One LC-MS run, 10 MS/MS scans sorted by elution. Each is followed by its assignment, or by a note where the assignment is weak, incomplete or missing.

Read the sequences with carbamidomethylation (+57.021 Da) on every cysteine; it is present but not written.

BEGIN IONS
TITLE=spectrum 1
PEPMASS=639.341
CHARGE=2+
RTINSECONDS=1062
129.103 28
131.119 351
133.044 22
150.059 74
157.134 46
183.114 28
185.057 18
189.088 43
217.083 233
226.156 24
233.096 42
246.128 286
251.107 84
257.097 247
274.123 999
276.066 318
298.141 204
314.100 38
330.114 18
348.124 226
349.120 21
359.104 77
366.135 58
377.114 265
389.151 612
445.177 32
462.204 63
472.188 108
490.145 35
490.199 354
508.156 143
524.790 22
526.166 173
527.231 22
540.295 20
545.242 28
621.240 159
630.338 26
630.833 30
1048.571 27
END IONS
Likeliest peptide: QTPKIVADKDY [about even, 60%]
Assignments: y9²⁺ = 524.790, b10-NH3²⁺ = 540.295, parent-H2O²⁺ = 630.338, parent-NH3²⁺ = 630.833, y9 = 1048.571

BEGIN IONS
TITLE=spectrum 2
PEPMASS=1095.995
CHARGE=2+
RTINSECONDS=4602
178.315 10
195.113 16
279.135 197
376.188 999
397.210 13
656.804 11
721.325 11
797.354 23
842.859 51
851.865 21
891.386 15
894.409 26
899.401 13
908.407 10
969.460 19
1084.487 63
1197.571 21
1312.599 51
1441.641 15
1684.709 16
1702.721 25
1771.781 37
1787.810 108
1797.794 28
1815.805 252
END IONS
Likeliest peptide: (-17.03)-QKRGEQCVDIDECTIPPY [highly likely, 90%]
Assignments: internal PP = 195.113, y2 = 279.135, y3 = 376.188, b11²⁺ = 656.804, b12²⁺ = 721.325, b14-H2O²⁺ = 842.859, b14²⁺ = 851.865, b15-H2O²⁺ = 899.401, b15²⁺ = 908.407, b8 = 969.460, b9 = 1084.487, b10 = 1197.571, b11 = 1312.599, b12 = 1441.641, b14-H2O = 1684.709, b14 = 1702.721, a15 = 1787.810, b15-H2O = 1797.794, b15 = 1815.805

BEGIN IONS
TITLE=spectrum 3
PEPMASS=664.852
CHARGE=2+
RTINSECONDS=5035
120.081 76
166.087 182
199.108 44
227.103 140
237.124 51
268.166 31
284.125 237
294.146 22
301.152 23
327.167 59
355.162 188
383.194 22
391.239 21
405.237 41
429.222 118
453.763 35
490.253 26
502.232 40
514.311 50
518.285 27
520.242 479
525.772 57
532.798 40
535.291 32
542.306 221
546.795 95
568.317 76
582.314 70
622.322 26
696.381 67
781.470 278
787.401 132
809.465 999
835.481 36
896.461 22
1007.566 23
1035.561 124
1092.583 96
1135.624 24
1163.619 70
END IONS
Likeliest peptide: SANRLPGLPEGAF [almost certain, 99%]
Assignments: imm F = 120.081, y1 = 166.087, internal PE-CO = 199.108, internal PE = 227.103, y2 = 237.124, internal LPG = 268.166, internal PEG = 284.125, y3 = 294.146, internal PEGA = 355.162, b8²⁺ = 405.237, b4 = 429.222, b9²⁺ = 453.763, y5-H2O = 502.232, a5 = 514.311, b10²⁺ = 518.285, y5 = 520.242, b5 = 542.306, b11²⁺ = 546.795, b12²⁺ = 582.314, b7 = 696.381, a8 = 781.470, y8 = 787.401, b8 = 809.465, a10 = 1007.566, b10 = 1035.561, b11 = 1092.583, a12 = 1135.624, b12 = 1163.619

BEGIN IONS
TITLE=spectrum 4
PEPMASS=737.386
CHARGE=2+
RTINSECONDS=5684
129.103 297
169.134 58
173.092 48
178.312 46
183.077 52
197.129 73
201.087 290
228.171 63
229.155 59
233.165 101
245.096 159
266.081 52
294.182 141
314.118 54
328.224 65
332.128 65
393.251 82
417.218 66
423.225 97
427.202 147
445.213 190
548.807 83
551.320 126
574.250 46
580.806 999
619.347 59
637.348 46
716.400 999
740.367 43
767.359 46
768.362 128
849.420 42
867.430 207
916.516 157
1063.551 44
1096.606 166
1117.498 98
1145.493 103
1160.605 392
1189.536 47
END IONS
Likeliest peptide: EAIPM(+15.99)SIPPEVKF [almost certain, 99%]
Assignments: a2 = 173.092, b2-H2O = 183.077, b2 = 201.087, internal VK = 228.171, internal PM(+15.99) = 245.096, y2 = 294.182, internal PM(+15.99)S-H2O = 314.118, internal PM(+15.99)S = 332.128, y3 = 393.251, internal PPEV = 423.225, internal IPM(+15.99)S = 445.213, y10-CH4SO²⁺ = 548.807, internal PPEVK = 551.320, y10²⁺ = 580.806, y5 = 619.347, y11²⁺ = 637.348, y6 = 716.400, b7-H2O = 740.367, y8 = 916.516, y9 = 1063.551, y10-CH4SO = 1096.606, y10 = 1160.605

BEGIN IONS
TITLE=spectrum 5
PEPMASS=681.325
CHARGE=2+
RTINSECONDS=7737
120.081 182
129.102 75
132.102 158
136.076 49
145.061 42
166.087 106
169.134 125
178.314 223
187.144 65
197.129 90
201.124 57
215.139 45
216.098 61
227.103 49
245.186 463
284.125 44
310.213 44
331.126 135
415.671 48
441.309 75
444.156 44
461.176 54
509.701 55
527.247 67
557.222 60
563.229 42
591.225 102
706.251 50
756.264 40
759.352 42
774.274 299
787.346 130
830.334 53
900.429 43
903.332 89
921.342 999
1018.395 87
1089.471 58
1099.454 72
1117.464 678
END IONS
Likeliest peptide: SGADPEGCFPVIL [almost certain, 99%]
Assignments: imm F = 120.081, y1 = 132.102, b2 = 145.061, internal PV-CO = 169.134, internal PV = 197.129, b3 = 216.098, internal PE = 227.103, y2 = 245.186, internal ADP = 284.125, internal PVI = 310.213, b4 = 331.126, y4 = 441.309, internal PEGC = 444.156, b6 = 557.222, internal PEGCF = 591.225, b8-H2O = 756.264, b8 = 774.274, b9-H2O = 903.332, b9 = 921.342, b10 = 1018.395, a11 = 1089.471, b11-H2O = 1099.454, b11 = 1117.464

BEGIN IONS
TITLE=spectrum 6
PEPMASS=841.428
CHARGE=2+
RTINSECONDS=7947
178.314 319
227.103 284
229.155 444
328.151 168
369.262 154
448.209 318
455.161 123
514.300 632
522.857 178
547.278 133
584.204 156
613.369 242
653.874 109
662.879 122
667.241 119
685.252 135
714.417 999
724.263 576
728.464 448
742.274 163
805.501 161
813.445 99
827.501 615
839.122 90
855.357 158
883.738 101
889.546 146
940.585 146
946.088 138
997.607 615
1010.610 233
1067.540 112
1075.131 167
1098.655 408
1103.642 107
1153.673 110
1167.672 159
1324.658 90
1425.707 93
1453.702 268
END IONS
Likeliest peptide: (-17.03)-QMDPETGLITVREPL [almost certain, 99%]
Assignments: internal PE = 227.103, y2 = 229.155, internal PET = 328.151, b4 = 455.161, y4 = 514.300, b5 = 584.204, y5 = 613.369, y12-H2O²⁺ = 653.874, y12²⁺ = 662.879, b6-H2O = 667.241, b6 = 685.252, y6 = 714.417, b7-H2O = 724.263, b7 = 742.274, y7 = 827.501, b8 = 855.357, y8 = 940.585, y9 = 997.607, y10 = 1098.655, b12 = 1324.658, a13 = 1425.707, b13 = 1453.702

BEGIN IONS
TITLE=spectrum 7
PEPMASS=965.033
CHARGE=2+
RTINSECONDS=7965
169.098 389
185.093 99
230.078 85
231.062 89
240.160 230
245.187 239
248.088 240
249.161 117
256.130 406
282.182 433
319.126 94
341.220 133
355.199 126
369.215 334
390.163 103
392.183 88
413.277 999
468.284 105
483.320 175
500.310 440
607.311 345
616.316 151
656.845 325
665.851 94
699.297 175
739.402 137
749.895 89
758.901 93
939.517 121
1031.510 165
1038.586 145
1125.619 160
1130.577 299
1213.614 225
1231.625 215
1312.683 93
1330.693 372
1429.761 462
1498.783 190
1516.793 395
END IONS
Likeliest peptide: YIDPEKGDIVTVVSPALL [highly likely, 90%]
Assignments: internal PA = 169.098, internal SP = 185.093, y2 = 245.187, a2 = 249.161, internal SPA = 256.130, internal PAL = 282.182, internal PEK = 355.199, internal SPAL = 369.215, b3 = 392.183, y4 = 413.277, y5 = 500.310, b11-H2O²⁺ = 607.311, b11²⁺ = 616.316, b12-H2O²⁺ = 656.845, b12²⁺ = 665.851, b14-H2O²⁺ = 749.895, b14²⁺ = 758.901, b9 = 1031.510, b10 = 1130.577, b11-H2O = 1213.614, b11 = 1231.625, b12-H2O = 1312.683, b12 = 1330.693, b13 = 1429.761, b14-H2O = 1498.783, b14 = 1516.793

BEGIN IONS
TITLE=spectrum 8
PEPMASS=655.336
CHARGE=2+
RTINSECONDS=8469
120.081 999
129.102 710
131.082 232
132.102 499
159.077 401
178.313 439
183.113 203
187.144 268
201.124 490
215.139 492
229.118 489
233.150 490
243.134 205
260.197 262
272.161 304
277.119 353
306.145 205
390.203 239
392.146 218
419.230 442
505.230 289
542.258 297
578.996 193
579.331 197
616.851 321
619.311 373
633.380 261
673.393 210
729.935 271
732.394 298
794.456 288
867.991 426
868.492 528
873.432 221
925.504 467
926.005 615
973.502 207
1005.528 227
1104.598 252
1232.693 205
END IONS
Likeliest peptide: ASGGSSILAEFGTL [highly likely, 90%]
Assignments: imm F = 120.081, a2 = 131.082, y1 = 132.102, b2 = 159.077, y2-H2O = 215.139, y2 = 233.150, y3-H2O = 272.161, internal FGT = 306.145, y4-H2O = 419.230, b7-H2O = 542.258, y6-H2O = 619.311, y7-H2O = 732.394, b10 = 873.432

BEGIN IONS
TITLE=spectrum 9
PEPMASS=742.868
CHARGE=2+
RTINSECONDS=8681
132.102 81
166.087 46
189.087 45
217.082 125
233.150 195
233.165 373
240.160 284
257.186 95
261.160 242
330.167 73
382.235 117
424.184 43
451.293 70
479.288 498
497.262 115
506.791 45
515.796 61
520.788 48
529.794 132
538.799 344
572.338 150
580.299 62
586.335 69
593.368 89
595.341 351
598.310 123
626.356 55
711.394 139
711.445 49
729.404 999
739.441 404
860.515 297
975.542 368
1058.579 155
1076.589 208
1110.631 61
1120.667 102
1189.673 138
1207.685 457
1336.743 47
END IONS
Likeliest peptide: ITNEIVDYISGGGF [about even, 60%]
Assignments: y1 = 166.087, y5 = 424.184

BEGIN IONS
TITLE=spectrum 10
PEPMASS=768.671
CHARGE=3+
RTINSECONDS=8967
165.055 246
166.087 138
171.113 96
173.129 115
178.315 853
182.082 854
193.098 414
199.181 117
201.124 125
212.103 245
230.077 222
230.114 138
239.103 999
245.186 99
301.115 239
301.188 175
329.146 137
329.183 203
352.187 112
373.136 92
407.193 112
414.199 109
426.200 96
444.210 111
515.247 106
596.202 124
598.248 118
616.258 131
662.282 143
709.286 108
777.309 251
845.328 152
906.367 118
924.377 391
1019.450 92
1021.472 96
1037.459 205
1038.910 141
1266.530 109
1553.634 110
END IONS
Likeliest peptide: ASAVDAM(+15.99)DFINDATDVNDALGY [almost certain, 99%]
Assignments: internal AV = 171.113, y1 = 182.082, b3-H2O = 212.103, internal ND = 230.077, b3 = 230.114, y2 = 239.103, internal NDA = 301.115, a4 = 301.188, internal DVN = 329.146, b4 = 329.183, y3 = 352.187, internal INDA = 414.199, b5-H2O = 426.200, b5 = 444.210, b6 = 515.247, b7 = 662.282, b8 = 777.309, b9-H2O = 906.367, b9 = 924.377, b10-H2O = 1019.450, b10 = 1037.459, b12 = 1266.530, b15 = 1553.634

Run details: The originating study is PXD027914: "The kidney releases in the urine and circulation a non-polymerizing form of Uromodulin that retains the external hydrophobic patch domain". The sample was prepared from Homo sapiens. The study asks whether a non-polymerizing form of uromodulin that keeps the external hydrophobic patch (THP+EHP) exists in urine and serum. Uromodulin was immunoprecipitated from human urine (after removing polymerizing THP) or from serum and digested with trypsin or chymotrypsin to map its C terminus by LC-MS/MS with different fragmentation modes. Sample details: method: Orbitrap Fusion Lumos, chymotrypsin digest, EThcD. Digestion enzyme: chymotrypsin. Note that fragmentation was by HCD.